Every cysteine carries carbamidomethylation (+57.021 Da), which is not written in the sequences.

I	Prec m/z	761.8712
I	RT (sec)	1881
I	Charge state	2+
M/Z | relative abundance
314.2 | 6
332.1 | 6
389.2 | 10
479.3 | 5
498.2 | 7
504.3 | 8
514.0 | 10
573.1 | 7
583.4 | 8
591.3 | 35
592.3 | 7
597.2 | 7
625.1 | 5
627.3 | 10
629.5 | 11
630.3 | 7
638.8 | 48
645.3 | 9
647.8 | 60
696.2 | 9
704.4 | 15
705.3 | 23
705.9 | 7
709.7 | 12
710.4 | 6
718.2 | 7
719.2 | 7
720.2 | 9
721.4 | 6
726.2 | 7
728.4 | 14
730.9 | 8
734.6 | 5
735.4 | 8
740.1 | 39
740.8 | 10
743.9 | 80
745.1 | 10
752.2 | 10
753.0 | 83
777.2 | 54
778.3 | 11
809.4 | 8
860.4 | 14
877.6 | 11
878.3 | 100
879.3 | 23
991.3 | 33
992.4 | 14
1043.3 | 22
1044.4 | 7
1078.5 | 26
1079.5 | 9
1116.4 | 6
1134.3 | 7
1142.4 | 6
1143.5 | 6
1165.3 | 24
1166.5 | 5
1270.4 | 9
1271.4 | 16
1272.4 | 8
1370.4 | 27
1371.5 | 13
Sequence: IDESSLTGESDHVK(+6.02) - confident
Modifications: a heavy SILAC label on K14
Monoisotopic mass: 1521.7254 Da
Precursor mass error: +1.6 ppm
Share of listed intensity explained: 67%
Backbone bonds with an ion: 13 of 13
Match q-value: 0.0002
Precursor neutral mass: 1521.728 Da
Identified fragments:
- 389.2: y(3)
- 504.3: y(4)
- 591.3: y(5)
- 720.2: y(6)
- 777.2: y(7)
- 878.3: y(8)
- 991.3: y(9)
- 1078.5: y(10)
- 1165.3: y(11)
- 583.4: y(11)^2+
- 647.8: y(12)^2+
- 705.3: y(13)^2+
- 645.3: b(6)
- 1134.3: b(11)
- 1271.4: b(12)
- 1370.4: b(13)
- 573.1: y(5)-H2O
- 860.4: y(8)-H2O
- 638.8: y(12)-H2O^2+
- 696.2: y(13)-H2O^2+
- 514.0: b(5)-H2O
- 627.3: b(6)-H2O
- 1116.4: b(11)-H2O
- 718.2: a(7)
- 753.0: precursor-H2O^2+
- 592.3: y(5) iso1
- 778.3: y(7) iso1
- 879.3: y(8) iso1
- 992.4: y(9) iso1
- 1079.5: y(10) iso1
- 1166.5: y(11) iso1
- 1272.4: b(12) iso1
- 1371.5: b(13) iso1

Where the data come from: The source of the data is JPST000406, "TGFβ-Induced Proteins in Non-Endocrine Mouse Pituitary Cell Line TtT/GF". The sample derives from Mus musculus. Sample conditions: strain: TtT/GF; material: cultured cells; silac mix: vehicle (light) and TGFβ (heavy); fraction: fraction 2. Digestion was done with trypsin. Instrument used: LTQ Orbitrap. The fragment scans are low resolution (about ±0.5 m/z).